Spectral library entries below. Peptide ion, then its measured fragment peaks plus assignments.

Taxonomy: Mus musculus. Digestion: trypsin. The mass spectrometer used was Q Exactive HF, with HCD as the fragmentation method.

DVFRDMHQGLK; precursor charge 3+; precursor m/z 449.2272
101.071 25 imm(Q)
102.055 9
104.053 27 imm(M)
110.072 90 imm(H)
120.081 36 imm(F)
127.086 9
129.102 86 y(1)-H2O+
130.086 68 y(1)-NH3+
136.076 90
141.102 7
142.086 8
143.118 12
145.097 41
147.113 76 y(1)+
169.098 10
171.113 8
173.092 22
173.129 9
175.119 13
185.165 18
187.108 100 a(2)+
188.074 8
201.123 15
207.113 13
215.103 17 b(2)+
217.613 26
233.094 26
251.103 18
260.196 12 y(2)+
261.090 10
261.155 14
269.107 7
279.098 24
288.204 7
291.671 11 y(5)++
299.172 7 internal QGL
301.338 7
317.225 12
318.112 11
333.172 9
334.216 7
334.717 13
348.219 7
357.192 14 y(6)++
376.183 8
380.253 8
394.250 7
406.260 8
419.203 9 internal FRD
425.263 11
427.268 8 y(4)-H2O+
427.709 19
428.198 7
428.264 12
436.231 8 internal HQGL
436.695 23
437.203 21
445.285 23
459.717 10
465.254 8
479.242 10
484.251 14
500.781 8
501.256 7
507.233 12
515.232 16 b(8)++
518.274 10 b(4)+
535.232 7 b(9)-NH3++
537.353 8
543.743 27 b(9)++
550.313 9
554.304 9
557.778 10 y(9)-NH3++
558.372 13
561.312 12
562.307 7
563.307 7
566.290 48 y(9)++
572.307 8
582.335 8 y(5)+
615.824 15 y(10)++
616.324 16 y(10)++ isotope
622.440 10
633.298 39 b(5)+
636.335 13
637.313 15
650.436 25
667.425 23
668.426 29
682.362 13
687.303 9
722.395 8
736.349 8 a(6)+
764.341 19 b(6)+
765.365 11
797.387 7
854.411 45
901.395 14 b(7)+
967.492 8
1000.548 8
Posterior probability: 0.99

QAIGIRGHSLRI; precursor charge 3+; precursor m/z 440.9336
101.071 20 a(1)+
102.055 20
104.053 39
110.072 38 imm(H)
115.087 8
120.081 24
129.066 8
129.102 73
130.086 43
136.076 32
141.066 8
147.113 67
154.098 12
155.081 14
157.134 5
172.109 7 a(2)+
173.129 5
175.120 6
182.093 11 b(2)-H2O+
183.077 7 b(2)-NH3+
183.113 5
187.091 8
197.129 63
198.058 53
199.064 7
200.104 7 b(2)+
201.124 6
209.106 9
213.088 7
215.086 7
215.139 16
217.043 7
217.082 12
218.167 11
218.190 10
225.123 11
226.118 9
226.155 5
229.119 6
233.132 9
244.166 39
260.198 14
261.157 17
262.058 7
268.166 6
279.084 16
283.144 13
294.182 8
296.161 6 b(3)-NH3+
300.627 5
301.309 5
315.204 9
320.135 7
343.199 6
353.183 7 b(4)-NH3+
366.180 5
374.239 13
397.235 46
406.210 6
408.718 13
419.755 7 y(7)++
429.256 5
434.931 44 p-H2O+++
448.264 33
459.737 9
461.247 7
461.739 6
476.297 8 y(8)++
477.253 15
478.268 10
486.219 5
488.321 7 y(4)+
489.266 12
496.300 10
502.322 6
504.807 100 y(9)++
507.193 5
532.281 8
532.772 36
540.326 5
561.351 34 y(10)++
563.221 7
589.296 5
596.868 14 y(11)++
600.244 14
602.351 38
603.343 10
607.308 5
621.334 8
623.286 8
625.373 6 y(5)+
636.423 5
652.389 6
672.312 6
685.387 11
692.258 12
745.410 25
749.384 22
805.346 10
811.434 10
Posterior probability: 0.99